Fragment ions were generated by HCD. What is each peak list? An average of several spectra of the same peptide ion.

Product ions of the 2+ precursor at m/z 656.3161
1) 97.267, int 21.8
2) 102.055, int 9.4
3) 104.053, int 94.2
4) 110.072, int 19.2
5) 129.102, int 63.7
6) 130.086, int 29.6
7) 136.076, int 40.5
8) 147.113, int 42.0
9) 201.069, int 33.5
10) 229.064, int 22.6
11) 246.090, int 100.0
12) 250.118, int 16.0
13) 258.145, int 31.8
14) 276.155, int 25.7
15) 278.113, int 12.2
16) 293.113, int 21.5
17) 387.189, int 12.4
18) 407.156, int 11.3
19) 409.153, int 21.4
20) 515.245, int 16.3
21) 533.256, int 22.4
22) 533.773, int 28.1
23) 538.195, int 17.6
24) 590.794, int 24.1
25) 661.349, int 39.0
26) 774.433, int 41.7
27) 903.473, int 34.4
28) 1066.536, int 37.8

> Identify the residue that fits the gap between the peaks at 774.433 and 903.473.
It works out to 129.040, which fits glutamate (E) (residue mass 129.043).

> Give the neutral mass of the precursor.
Computed: 1310.618 Da. Method: (m/z − 1.00728) × 2.

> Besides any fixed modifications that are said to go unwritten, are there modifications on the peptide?
No, there is none to report.

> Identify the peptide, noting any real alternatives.
MNYEIKQEEK - 99%

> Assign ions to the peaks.
147.11 = y1; 276.16 = y2; 533.26 = y4; 661.35 = y5; 774.43 = y6; 903.47 = y7; 1066.54 = y8; 533.77 = y8++; 590.79 = y9++; 246.09 = b2; 409.15 = b3; 538.20 = b4; 129.10 = y1-H2O; 130.09 = y1-NH3; 258.15 = y2-H2O; 387.19 = y3-H2O; 515.25 = y4-H2O; 229.06 = b2-NH3; 250.12 = int. NY-CO; 278.11 = int. NY; 293.11 = int. YE; 407.16 = int. NYE; 102.06 = immonium E; 104.05 = immonium M; 136.08 = immonium Y

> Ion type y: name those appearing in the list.
y1, y2, y4, y5, y6, y7, y8 and y9.

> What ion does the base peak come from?
Assignment for m/z 246.090: b2, i.e. the first 2 residues (MN), charge 1+.

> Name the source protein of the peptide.
DNA gyrase inhibitor (sbmC, P33012), residues 1 to 10.

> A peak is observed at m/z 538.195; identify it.
At m/z 538.195: b4, corresponding to the first 4 residues (MNYE), charge 1+.